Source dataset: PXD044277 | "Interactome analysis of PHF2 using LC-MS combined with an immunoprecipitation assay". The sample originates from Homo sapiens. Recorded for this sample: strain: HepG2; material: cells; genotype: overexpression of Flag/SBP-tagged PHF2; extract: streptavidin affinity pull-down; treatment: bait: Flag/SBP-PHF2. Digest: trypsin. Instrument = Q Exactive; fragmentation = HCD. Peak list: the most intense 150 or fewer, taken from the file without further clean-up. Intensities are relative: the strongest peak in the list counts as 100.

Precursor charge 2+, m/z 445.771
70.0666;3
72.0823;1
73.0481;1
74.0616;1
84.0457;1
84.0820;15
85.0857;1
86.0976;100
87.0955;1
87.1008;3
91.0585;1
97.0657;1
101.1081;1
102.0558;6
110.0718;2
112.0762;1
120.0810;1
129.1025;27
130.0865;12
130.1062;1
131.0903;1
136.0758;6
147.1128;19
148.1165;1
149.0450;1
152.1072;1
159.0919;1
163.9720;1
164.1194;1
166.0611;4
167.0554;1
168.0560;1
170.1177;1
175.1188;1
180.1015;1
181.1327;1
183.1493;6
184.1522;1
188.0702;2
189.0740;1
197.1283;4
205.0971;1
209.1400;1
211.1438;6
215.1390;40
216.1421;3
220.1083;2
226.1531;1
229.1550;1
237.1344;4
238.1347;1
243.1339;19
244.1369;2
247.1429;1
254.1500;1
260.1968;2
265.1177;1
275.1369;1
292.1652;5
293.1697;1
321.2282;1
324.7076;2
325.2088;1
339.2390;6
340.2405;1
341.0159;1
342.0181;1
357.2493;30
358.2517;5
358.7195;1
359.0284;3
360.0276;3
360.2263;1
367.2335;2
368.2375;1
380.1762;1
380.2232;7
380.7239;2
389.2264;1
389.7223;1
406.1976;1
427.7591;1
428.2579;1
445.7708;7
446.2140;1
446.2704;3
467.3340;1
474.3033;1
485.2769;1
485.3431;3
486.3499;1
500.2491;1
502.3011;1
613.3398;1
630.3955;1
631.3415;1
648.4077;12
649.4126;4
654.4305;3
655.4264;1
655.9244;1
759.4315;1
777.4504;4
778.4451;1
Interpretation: LEYKPIK [very strong]
PTMs: none
Elemental formula: C43H71N9O11
Monoisotopic mass: 889.5273 Da
Matched intensity: 86%
From protein: Pyruvate carboxylase, mitochondrial (PC, P11498)
Order not fixed by the main ion series: none
Labelled peaks: immonium L/I = 86.0976, a2 = 215.1390, y3 = 357.2493, y1-H2O = 129.1025, y1 = 147.1128, b2 = 243.1339, immonium K-NH3 = 84.0820, y5 = 648.4077, y1-NH3 = 130.0865, y6-H2O^2+ = 380.2232, parent^2+ = 445.7708, int PI-CO = 183.1493, immonium E = 102.0558, int PI = 211.1438, y3-H2O = 339.2390, immonium Y = 136.0758, int YK = 292.1652, y3 13C = 358.2517, y6 = 777.4504, y5 13C = 649.4126, y4 = 485.3431, parent^2+ 13C = 446.2704, immonium L/I 13C = 87.1008, immonium P = 70.0666, a2 13C = 216.1421, y6-H2O^2+ 13C = 380.7239, y2 = 260.1968, y5^2+ = 324.7076, b2 13C = 244.1369, y6^2+ = 389.2264, y1-H2O 13C = 130.1062, immonium E-H2O = 84.0457, y5^2+ 13C = 325.2088, int YK 13C = 293.1697, y1 13C = 148.1165, b5 = 631.3415, b5-H2O = 613.3398, y4-H2O = 467.3340, b3 = 406.1976, int YKPI = 502.3011, y1-NH3 13C = 131.0903, immonium K = 101.1081, y4 13C = 486.3499, y3-H2O 13C = 340.2405, immonium K-NH3 13C = 85.0857, int PI-CO 13C = 184.1522, int KP = 226.1531